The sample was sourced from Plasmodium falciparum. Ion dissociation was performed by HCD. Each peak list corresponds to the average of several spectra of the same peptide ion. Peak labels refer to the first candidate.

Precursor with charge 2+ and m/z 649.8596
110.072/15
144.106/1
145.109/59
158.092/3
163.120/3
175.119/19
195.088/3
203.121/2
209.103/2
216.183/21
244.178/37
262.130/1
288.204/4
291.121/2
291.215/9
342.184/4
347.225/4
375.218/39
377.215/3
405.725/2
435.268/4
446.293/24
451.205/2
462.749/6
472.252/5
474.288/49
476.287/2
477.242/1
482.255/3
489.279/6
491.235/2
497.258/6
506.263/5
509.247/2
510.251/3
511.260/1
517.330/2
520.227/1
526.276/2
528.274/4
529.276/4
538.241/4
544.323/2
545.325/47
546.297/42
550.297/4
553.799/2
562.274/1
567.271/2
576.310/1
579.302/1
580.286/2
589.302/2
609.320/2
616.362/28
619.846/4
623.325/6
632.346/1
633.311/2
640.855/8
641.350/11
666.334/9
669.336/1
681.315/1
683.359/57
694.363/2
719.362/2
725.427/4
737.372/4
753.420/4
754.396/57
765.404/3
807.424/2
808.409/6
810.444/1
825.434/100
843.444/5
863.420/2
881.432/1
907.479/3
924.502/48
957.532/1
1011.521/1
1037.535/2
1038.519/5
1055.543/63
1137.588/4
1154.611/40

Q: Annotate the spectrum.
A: y1 +R = 175.12 | y2 +L = 288.20 | y4 +NS = 489.28 | y5 +G = 546.30 | y6 +H = 683.36 | y6++ = 342.18 | y7 +A = 754.40 | y8 +A = 825.43 | y10 +MV = 1055.54 | y10++ = 528.27 | b1 +[iTRAQ4plex]-V = 244.18 | b2 +M = 375.22 | b3 +V = 474.29 | b4 +A = 545.33 | b5 +A = 616.36 | b6 +H = 753.42 | b6++ = 377.22 | b7 +G = 810.44 | b7++ = 405.73 | b8++ +N = 462.75 | b9 +S = 1011.52 | b9++ = 506.26 | y1-NH3 = 158.09 | y4-NH3 = 472.25 | y5-NH3 = 529.28 | y6-NH3 = 666.33 | y7-NH3 = 737.37 | y8-H2O = 807.42 | y8-NH3 = 808.41 | y10-H2O = 1037.54 | y10-NH3 = 1038.52 | b9-H2O++ = 497.26 | b10-H2O++ = 553.80 | a1 = 216.18 | a2 = 347.23 | a3 = 446.29 | a4 = 517.33 | a6 = 725.43 | prec-H2O++ = 640.86 | prec-NH3++ = 641.35 | internal HG = 195.09 | internal AH = 209.10 | Imm-H = 110.07 | tag ion = 145.11

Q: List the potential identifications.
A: [iTRAQ4plex]-VMVAAHGNSLR (high)

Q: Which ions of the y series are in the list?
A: y1, y2, y4, y5, y6, y7, y8 and y10.

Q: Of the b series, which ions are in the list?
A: b1, b2, b3, b4, b5, b6, b7, b8 and b9.

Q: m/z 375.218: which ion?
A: m/z 375.218 = b2; the first 2 residues (VM), charge 1+.